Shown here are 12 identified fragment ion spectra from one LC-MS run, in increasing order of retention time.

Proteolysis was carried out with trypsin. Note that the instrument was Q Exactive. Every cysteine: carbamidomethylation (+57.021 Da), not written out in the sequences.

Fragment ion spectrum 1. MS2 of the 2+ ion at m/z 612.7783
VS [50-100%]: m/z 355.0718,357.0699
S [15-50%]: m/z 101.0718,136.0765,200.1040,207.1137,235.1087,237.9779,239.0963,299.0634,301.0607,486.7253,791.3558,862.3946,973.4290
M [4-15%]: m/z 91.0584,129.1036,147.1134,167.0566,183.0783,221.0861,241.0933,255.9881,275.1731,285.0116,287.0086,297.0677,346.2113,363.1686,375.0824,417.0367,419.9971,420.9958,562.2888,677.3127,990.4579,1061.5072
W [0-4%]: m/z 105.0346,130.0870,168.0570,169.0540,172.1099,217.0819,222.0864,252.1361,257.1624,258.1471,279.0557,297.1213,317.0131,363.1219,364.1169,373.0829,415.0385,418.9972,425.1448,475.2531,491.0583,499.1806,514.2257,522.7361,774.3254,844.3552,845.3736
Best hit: YAQANDSEAQK
How sure: 99%
Could also be: none found
Mods: none
Monoisotopic mass: 1223.5418 Da
Observed mass: 1223.542 Da
Assigned peaks: immonium Q 101.0718; y1-H2O 129.1036; y1-NH3 130.0870; immonium Y 136.0765; y1 147.1134; int(AQ-CO) 172.1099; int(AQ) 200.1040; a2 207.1137; int(SE) 217.0819; b2 235.1087; y2-H2O 257.1624; y2-NH3 258.1471; y2 275.1731; y3 346.2113; b3 363.1686; y4 475.2531; y9-H2O²⁺ 486.7253; y10-NH3²⁺ 522.7361; y5 562.2888; y6 677.3127; y7-NH3 774.3254; y7 791.3558; y8-NH3 845.3736; y8 862.3946; y9-NH3 973.4290; y9 990.4579

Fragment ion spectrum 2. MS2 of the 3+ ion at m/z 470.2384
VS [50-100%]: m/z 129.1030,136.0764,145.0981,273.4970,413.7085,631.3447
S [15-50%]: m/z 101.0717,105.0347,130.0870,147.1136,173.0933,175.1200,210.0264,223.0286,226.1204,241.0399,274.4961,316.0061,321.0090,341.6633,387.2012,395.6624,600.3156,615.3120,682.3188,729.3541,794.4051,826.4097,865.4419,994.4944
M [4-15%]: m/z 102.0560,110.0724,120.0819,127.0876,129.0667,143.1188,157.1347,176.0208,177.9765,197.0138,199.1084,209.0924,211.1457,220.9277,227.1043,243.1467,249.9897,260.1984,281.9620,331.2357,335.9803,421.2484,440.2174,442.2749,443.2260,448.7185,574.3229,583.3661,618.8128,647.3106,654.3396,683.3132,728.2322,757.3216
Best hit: TANKEAYGNEALK
How sure: 99%
Could also be: none found
Mods: none
Monoisotopic mass: 1407.6994 Da
Observed mass: 1407.693 Da
Assigned peaks: immonium E 102.0560; y1-H2O 129.1030; y1-NH3 130.0870; immonium Y 136.0764; a2 145.0981; y1 147.1136; b2 173.0933; y2 260.1984; y3 331.2357; int(ANKE) 443.2260; y5 574.3229; b6 615.3120; y11²⁺ 618.8128; y6 631.3447; y12²⁺ 654.3396; y7 794.4051; y8 865.4419; y9 994.4944

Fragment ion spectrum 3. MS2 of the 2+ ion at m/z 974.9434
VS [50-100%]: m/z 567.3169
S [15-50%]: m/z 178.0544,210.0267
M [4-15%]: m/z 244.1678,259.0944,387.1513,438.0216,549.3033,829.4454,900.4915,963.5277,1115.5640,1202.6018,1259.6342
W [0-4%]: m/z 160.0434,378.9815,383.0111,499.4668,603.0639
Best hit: GAEESDTGSGSAAYVPPEPK
How sure: 90%
Could also be: none found
Mods: none
Monoisotopic mass: 1947.8698 Da
Observed mass: 1947.872 Da
Assigned peaks: y2 244.1678; int(EE) 259.0944; b4 387.1513; y5-H2O 549.3033; y5 567.3169; y7 829.4454; y8 900.4915; y11 1115.5640; y12 1202.6018; y13 1259.6342

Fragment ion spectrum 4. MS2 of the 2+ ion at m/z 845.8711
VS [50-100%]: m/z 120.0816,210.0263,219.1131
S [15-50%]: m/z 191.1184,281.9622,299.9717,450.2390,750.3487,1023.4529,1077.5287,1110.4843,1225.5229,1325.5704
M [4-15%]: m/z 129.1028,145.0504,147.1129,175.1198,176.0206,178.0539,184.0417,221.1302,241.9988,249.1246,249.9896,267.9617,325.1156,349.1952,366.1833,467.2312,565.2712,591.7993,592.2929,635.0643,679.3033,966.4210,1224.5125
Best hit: AFFTNSGSEANDTAMK
How sure: 99%
Could also be: none found
Mods: none
Monoisotopic mass: 1689.7305 Da
Observed mass: 1689.728 Da
Assigned peaks: immonium F 120.0816; y1-H2O 129.1028; y1 147.1129; a2 191.1184; b2 219.1131; int(FT-CO) 221.1302; int(FT) 249.1246; y3 349.1952; b3 366.1833; y4 450.2390; b4 467.2312; y5 565.2712; y6 679.3033; y7 750.3487; y9 966.4210; y10 1023.4529; y11 1110.4843; y12 1224.5125; y13 1325.5704

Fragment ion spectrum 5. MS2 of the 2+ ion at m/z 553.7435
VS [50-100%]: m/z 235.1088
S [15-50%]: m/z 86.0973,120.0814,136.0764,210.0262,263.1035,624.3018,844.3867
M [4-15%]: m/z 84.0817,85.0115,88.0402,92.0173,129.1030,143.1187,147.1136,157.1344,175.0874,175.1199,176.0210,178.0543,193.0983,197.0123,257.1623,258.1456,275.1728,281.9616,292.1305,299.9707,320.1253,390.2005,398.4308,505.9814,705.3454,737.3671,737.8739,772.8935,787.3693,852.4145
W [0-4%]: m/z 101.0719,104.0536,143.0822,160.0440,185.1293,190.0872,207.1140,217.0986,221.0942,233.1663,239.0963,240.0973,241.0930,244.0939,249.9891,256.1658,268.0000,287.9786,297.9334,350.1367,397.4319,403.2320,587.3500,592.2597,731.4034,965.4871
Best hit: DFGYAYDQK
How sure: 99%
Could also be: none found
Mods: none
Monoisotopic mass: 1105.4716 Da
Observed mass: 1105.472 Da
Assigned peaks: immonium K-NH3 84.0817; a1 88.0402; immonium Q 101.0719; immonium F 120.0814; y1-H2O 129.1030; immonium Y 136.0764; y1 147.1136; int(GY-CO) 193.0983; int(GY) 221.0942; a2 235.1088; int(DQ) 244.0939; y2-H2O 257.1623; y2-NH3 258.1456; b2 263.1035; y2 275.1728; a3 292.1305; b3 320.1253; int(AYD) 350.1367; y3 390.2005; y5 624.3018; y6 787.3693; y7 844.3867
Likely also present: AALFIDDSQK/2 at m/z 554.29, with b2 143.0822; b3 256.1658; y5 592.2597; y6 705.3454; y7 852.4145

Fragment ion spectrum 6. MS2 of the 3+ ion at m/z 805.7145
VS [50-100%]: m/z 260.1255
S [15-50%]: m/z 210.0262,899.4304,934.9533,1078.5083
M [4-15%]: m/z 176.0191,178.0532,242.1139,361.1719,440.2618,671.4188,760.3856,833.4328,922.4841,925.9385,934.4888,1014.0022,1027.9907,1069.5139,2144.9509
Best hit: GSVLGNTHRPQVTGDYDAWTPGS
How sure: 90%
Could also be: none found
Mods: none
Monoisotopic mass: 2414.1251 Da
Observed mass: 2414.122 Da
Assigned peaks: y3-H2O 242.1139; y3 260.1255; y4 361.1719; b15²⁺ 760.3856; b17²⁺ 899.4304; b9 922.4841; b18-H2O²⁺ 925.9385; b18²⁺ 934.9533; b19²⁺ 1027.9907; b20-H2O²⁺ 1069.5139; b20²⁺ 1078.5083

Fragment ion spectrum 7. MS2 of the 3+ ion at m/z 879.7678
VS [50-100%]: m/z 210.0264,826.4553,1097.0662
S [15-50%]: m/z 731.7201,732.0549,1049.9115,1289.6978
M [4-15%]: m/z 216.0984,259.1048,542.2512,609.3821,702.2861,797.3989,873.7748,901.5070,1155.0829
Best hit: GNSADPESLDPHKTSTVYEAHILR
How sure: 90%
Could also be: none found
Mods: none
Monoisotopic mass: 2636.2831 Da
Observed mass: 2636.282 Da
Assigned peaks: b3 259.1048; int(PESLD) 542.2512; y5 609.3821; y14²⁺ 826.4553; precursor-H2O³⁺ 873.7748; y7 901.5070; y19²⁺ 1097.0662; y11 1289.6978

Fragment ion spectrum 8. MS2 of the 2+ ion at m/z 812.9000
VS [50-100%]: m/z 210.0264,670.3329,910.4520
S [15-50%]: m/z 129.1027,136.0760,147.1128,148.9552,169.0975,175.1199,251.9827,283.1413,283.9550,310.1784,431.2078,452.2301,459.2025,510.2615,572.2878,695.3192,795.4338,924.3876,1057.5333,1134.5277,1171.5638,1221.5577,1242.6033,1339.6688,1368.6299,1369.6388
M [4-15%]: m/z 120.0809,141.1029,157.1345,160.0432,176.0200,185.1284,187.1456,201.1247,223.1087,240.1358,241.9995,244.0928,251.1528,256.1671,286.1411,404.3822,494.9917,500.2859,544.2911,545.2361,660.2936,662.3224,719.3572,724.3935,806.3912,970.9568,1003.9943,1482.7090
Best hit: GDLPANFDATIAEYK
How sure: 99%
Could also be: none found
Mods: none
Monoisotopic mass: 1623.7781 Da
Observed mass: 1623.785 Da
Assigned peaks: immonium F 120.0809; y1-H2O 129.1027; immonium Y 136.0760; y1 147.1128; int(PAN) 283.1413; b3 286.1411; y2 310.1784; y4 510.2615; int(PANFD) 545.2361; y12²⁺ 670.3329; y6 724.3935; y7 795.4338; y8 910.4520; y9 1057.5333; y10 1171.5638; y11 1242.6033; y12 1339.6688

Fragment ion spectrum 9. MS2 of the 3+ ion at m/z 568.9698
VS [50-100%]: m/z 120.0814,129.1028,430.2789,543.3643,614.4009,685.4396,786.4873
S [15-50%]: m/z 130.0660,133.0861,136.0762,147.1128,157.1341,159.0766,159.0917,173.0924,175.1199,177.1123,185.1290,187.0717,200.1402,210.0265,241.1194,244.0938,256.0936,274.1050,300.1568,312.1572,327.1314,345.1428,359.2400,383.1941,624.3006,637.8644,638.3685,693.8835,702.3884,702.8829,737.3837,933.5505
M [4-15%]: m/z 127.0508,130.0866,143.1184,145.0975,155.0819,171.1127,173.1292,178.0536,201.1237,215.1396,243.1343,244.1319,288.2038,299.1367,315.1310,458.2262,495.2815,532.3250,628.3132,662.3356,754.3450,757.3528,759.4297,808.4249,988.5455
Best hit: GDTALADQFTAAIAAIR
How sure: 99%
Could also be: none found
Mods: none
Monoisotopic mass: 1703.8842 Da
Observed mass: 1703.888 Da
Assigned peaks: immonium F 120.0814; int(TA-CO) 145.0975; int(TA-H2O) 155.0819; int(AL-CO) 157.1341; int(AD-CO) 159.0766; int(TA) 173.0924; y1 175.1199; int(AL) 185.1290; int(AD) 187.0717; int(DQ) 244.0938; int(TAA) 244.1319; b3-H2O 256.0936; b3 274.1050; y2 288.2038; int(LAD) 300.1568; int(ADQ) 315.1310; b4-H2O 327.1314; b4 345.1428; y3 359.2400; y4 430.2789; b5 458.2262; y5 543.3643; y6 614.4009; y7 685.4396; b8-H2O 754.3450; y8 786.4873; y9 933.5505

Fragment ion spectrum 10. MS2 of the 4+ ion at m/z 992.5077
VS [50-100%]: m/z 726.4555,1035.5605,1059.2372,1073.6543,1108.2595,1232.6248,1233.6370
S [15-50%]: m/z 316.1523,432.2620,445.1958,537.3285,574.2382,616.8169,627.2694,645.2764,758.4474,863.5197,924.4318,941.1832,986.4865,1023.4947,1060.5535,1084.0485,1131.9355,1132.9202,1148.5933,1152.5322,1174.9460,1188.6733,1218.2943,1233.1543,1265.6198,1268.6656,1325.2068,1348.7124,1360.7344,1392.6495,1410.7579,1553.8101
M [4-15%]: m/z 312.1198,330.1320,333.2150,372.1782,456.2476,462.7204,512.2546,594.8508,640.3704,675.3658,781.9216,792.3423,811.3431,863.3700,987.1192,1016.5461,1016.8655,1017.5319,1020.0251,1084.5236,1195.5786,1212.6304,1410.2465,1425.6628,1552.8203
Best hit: SDIEEAFAGDIVALAGLKETTTGDTLCDPLHPVILER
How sure: 99%
Could also be: none found
Mods: only the fixed ones
Monoisotopic mass: 3965.9932 Da
Observed mass: 3966.002 Da
Assigned peaks: int(EEA-H2O) 312.1198; b3 316.1523; int(EEA) 330.1320; int(IEE) 372.1782; y7²⁺ 432.2620; b4 445.1958; y9²⁺ 537.3285; b5 574.2382; y10²⁺ 594.8508; b6-H2O 627.2694; b6 645.2764; y6 726.4555; y13²⁺ 781.9216; b7 792.3423; b8 863.3700; y7 863.5197; y28³⁺ 1016.5461; y29³⁺ 1035.5605; y30³⁺ 1059.2372; y9 1073.6543; y19²⁺ 1084.0485; y31³⁺ 1108.2595; y32³⁺ 1131.9355; y33³⁺ 1174.9460; y10 1188.6733; y22²⁺ 1233.1543; y23²⁺ 1268.6656; y24²⁺ 1325.2068; y11 1348.7124; y25²⁺ 1360.7344; y26²⁺ 1410.2465; y26²⁺+i 1410.7579; y29²⁺ 1552.8203

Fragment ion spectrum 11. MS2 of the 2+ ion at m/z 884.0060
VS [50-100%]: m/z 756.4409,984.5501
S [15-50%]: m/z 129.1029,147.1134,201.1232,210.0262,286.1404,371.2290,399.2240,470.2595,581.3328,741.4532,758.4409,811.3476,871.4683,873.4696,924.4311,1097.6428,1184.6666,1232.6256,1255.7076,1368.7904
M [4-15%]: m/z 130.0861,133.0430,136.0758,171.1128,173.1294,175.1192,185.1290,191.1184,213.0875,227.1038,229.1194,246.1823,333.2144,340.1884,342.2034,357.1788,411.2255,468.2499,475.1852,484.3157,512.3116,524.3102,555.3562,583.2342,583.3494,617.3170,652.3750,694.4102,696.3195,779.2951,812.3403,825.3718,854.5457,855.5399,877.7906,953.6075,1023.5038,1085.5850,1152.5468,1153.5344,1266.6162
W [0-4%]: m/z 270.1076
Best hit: GIDILASIIDPVVASGAR
How sure: 99%
Could also be: none found
Mods: none
Monoisotopic mass: 1765.9938 Da
Observed mass: 1765.997 Da
Assigned peaks: b2 171.1128; int(SI-CO) 173.1294; y1 175.1192; int(LA) 185.1290; int(SI) 201.1232; int(DP) 213.0875; int(ID) 229.1194; b3 286.1404; int(IDI) 342.2034; a4 371.2290; b4 399.2240; int(DPVV) 411.2255; a5 484.3157; b5 512.3116; a6 555.3562; b6 583.3494; b7-H2O 652.3750; y8 756.4409; y9 871.4683; y10 984.5501; y11 1097.6428; y12 1184.6666; y13 1255.7076; y14 1368.7904

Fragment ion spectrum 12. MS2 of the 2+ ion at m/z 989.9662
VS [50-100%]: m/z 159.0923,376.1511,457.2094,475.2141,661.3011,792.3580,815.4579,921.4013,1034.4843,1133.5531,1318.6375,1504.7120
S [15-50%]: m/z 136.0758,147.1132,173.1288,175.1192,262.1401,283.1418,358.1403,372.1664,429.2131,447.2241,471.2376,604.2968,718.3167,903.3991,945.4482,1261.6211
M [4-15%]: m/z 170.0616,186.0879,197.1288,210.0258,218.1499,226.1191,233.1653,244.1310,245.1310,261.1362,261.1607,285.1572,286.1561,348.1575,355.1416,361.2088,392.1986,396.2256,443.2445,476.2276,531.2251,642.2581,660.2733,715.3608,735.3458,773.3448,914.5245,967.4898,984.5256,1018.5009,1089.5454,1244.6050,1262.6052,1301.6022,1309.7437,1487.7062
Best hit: (pyro)-QYTVWGQVIEGMENVDK
How sure: 99%
Could also be: none found
Mods: cyclisation to pyroglutamate on the N-terminus
Monoisotopic mass: 1977.9142 Da
Observed mass: 1977.918 Da
Assigned peaks: immonium Y 136.0758; y1 147.1132; immonium W 159.0923; int(GQ) 186.0879; y2-H2O 244.1310; y2 262.1401; int(GQV) 285.1572; int(VW) 286.1561; a3 348.1575; b3-H2O 358.1403; y3 361.2088; int(WGQ) 372.1664; b3 376.1511; b4-H2O 457.2094; int(VWGQ) 471.2376; y5 604.2968; b5 661.3011; b6 718.3167; y7 792.3580; y8 921.4013; b8 945.4482; y9 1034.4843; y10 1133.5531; b11 1244.6050; y11 1261.6211; y12-NH3 1301.6022; y12 1318.6375; y13 1504.7120